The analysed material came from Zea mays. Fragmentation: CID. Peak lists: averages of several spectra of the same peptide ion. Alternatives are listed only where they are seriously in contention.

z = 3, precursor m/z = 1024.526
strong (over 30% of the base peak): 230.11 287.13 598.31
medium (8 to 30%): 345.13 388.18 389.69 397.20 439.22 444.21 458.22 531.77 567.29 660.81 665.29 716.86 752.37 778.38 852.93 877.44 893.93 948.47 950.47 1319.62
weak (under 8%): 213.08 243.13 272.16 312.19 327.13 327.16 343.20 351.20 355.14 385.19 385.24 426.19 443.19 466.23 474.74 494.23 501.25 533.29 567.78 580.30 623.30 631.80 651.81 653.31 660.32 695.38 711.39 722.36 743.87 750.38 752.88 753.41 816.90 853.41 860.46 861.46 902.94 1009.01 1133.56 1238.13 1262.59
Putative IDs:
  HAGDLGNIVANAEGIAEATIVDTQIPLTGPN: high, 99%
Molecular formula: C132H215N37O47 | Share of listed intensity explained: 84% | Cleavages seen: 20 of 30
Labelled peaks: 598.31 y6, 230.11 y2, 287.13 y3, 877.44 b9, 388.18 y4, 778.38 b8, 665.29 b7, 893.93 b19-H2O^2, 948.47 b10, 950.47 b20-H2O^2, 567.29 b12^2, 389.69 b8^2, 752.37 b16^2, 716.86 b15^2, 439.22 b9^2, 1319.62 b14, 531.77 b11^2, 444.21 int VDTQ, 660.81 b14^2 M+1, 345.13 int DTQ, 458.22 int DTQI, 580.30 y6-H2O, 752.88 b16^2 M+1, 312.19 int PLT, 711.39 y7, 660.32 b14^2, 816.90 b17^2, 466.23 b10-NH3^2, 474.74 b10^2, 750.38 a8, 213.08 y2-NH3, 1262.59 b13, 902.94 b19^2, 1133.56 b12, 494.23 b5, 343.20 int TQI, 1009.01 b21^2, 327.13 int DTQ-H2O, 631.80 b13^2, 651.81 b14-NH3^2, 272.16 int LTG, 385.24 int ATIV, 501.25 y5, 743.87 b16-NH3^2